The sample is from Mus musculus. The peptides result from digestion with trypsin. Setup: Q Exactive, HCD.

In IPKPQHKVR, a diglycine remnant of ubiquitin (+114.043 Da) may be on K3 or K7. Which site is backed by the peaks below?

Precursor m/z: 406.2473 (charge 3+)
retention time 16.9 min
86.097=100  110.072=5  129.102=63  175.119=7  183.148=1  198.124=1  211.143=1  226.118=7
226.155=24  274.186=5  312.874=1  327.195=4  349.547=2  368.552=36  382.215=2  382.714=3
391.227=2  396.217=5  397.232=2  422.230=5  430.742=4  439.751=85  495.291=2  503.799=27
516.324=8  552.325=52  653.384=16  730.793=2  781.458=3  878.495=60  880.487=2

The site turns out to be K7: IPKPQHK(gg)VR. Putting the modification on K7 matches y6 2+ at 439.751, y4 at 653.384 and y6 at 878.495; putting it on K3 does not.

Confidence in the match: 0.99
Peaks accounted for: 175.119 y1, 274.186 y2, 516.324 y3, 653.384 y4, 327.195 y4 2+, 391.227 y5 2+, 878.495 y6, 439.751 y6 2+, 503.799 y7 2+, 552.325 y8 2+, 368.552 y8 3+, 211.143 b2, 382.714 y5-NH3 2+, 495.291 y7-NH3 2+, 183.148 a2, 198.124 internal-PQ-CO, 226.118 internal-PQ, 226.155 internal-PK, 86.097 imm L/I, 110.072 imm H